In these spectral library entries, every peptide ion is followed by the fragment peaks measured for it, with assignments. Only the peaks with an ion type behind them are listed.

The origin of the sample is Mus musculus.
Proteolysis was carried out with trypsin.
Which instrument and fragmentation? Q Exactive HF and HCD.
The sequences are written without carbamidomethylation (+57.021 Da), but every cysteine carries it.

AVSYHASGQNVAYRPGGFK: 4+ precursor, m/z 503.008
110.07|71.0 "immonium H"
120.08|48.6 "immonium F"
129.10|64.1 "y(1)-H2O"
130.09|40.9 "y(1)-NH3"
136.08|25.0 "immonium Y"
143.12|100.0 "a(2)"
147.11|53.1 "y(1)"
171.11|16.6 "b(2)"
240.13|11.4 "b(3)-H2O"
258.15|14.6 "b(3)"
370.15|24.8 "internal SYH-H2O"
388.16|31.8 "internal SYH"
459.20|11.1 "internal SYHA"
505.28|21.7 "y(5)"
661.39|8.9 "y(6)"
824.44|34.0 "y(7)"
878.46|9.0 "y(8)-NH3"
895.48|74.9 "y(8)"
994.55|14.4 "y(9)"
1108.59|11.6 "y(10)"
Posterior probability: 0.99

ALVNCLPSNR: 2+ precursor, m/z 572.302
112.09|8.6 "immonium R-NH3"
133.04|16.9 "immonium C(cam)"
157.13|65.8 "a(2)"
158.09|11.3 "y(1)-NH3"
175.12|45.1 "y(1)"
185.13|40.8 "b(2)"
456.22|22.4 "y(4)-NH3"
473.25|100.0 "y(4)"
586.33|30.0 "y(5)"
746.36|35.1 "y(6)"
843.38|11.6 "y(7)-NH3"
860.41|63.1 "y(7)"
959.48|22.6 "y(8)"
969.49|10.9 "b(9)"
Posterior probability: 0.99